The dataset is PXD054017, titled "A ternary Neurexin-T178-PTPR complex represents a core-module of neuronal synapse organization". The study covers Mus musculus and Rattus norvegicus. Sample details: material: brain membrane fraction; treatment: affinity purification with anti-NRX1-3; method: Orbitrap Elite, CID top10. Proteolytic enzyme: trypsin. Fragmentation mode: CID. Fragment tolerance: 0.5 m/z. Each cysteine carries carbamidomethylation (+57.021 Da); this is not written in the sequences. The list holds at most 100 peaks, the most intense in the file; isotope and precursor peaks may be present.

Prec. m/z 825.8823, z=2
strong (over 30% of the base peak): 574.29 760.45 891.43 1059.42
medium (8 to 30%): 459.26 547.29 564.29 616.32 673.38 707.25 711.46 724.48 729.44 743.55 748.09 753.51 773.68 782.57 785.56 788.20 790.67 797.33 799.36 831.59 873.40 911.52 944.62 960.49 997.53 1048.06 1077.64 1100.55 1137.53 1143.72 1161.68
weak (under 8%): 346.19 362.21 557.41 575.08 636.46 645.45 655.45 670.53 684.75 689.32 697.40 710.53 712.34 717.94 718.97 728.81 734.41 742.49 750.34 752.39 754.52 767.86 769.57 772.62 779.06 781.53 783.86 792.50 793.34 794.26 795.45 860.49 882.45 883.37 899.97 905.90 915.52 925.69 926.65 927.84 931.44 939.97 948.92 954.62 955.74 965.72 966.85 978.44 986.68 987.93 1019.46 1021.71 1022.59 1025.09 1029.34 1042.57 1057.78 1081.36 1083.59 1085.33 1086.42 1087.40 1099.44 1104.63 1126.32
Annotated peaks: y3 346.19, y4 459.26, y5 574.29, y6 673.38, y7 760.45, y8 831.59, y9 944.62, y10 1104.63, y11 1161.68, b3 362.21, b5 547.29, b6 707.25, b8 891.43, b9 978.44, b10 1077.64, y6-H2O 655.45, y7-H2O 742.49, b6-H2O 689.32, b8-H2O 873.40, b9-H2O 960.49
Best match: (+27.99)-EGFQGCLASVDLNGR (prob. 90%)
Modified residues: formylation on the N-terminus | Chemical formula: C68H107N21O25S | Theoretical neutral mass: 1649.7468 Da | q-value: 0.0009 | Measured neutral mass: 1649.750 Da | Stretches of unproven order: E1-F3, N13-R15